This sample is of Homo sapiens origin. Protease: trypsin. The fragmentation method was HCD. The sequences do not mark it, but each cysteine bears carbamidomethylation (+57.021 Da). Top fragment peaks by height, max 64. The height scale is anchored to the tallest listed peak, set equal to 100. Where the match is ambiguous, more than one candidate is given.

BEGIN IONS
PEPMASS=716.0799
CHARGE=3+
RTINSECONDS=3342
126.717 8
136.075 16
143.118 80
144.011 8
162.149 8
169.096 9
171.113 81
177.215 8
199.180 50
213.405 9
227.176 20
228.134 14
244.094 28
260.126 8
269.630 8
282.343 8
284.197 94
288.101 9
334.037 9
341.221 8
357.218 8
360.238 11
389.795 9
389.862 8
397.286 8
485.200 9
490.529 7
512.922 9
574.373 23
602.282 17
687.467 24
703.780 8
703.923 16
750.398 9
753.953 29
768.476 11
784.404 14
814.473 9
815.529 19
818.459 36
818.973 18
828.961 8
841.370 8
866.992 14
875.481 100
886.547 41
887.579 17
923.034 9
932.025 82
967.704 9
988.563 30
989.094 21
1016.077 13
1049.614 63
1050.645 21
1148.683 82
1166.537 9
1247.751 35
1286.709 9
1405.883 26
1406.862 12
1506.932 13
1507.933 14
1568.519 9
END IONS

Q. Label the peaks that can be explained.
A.
360.238 → y3
574.373 → y5
886.547 → y8
1049.614 → y9
1148.683 → y10
1247.751 → y11
818.459 → y15²⁺
875.481 → y16²⁺
932.025 → y17²⁺
988.563 → y18²⁺
171.113 → b2
284.197 → b3
397.286 → b4
143.118 → a2
199.180 → internal II-CO
227.176 → internal II
228.134 → internal IN
244.094 → internal NE
260.126 → internal TSA
341.221 → internal IIN
136.075 → immonium Y

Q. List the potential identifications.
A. GIIINETSAVVYAQLLTGRK
Reliability: 0.99

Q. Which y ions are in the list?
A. y3, y5, y8, y9, y10, y11, y15, y16, y17 and y18.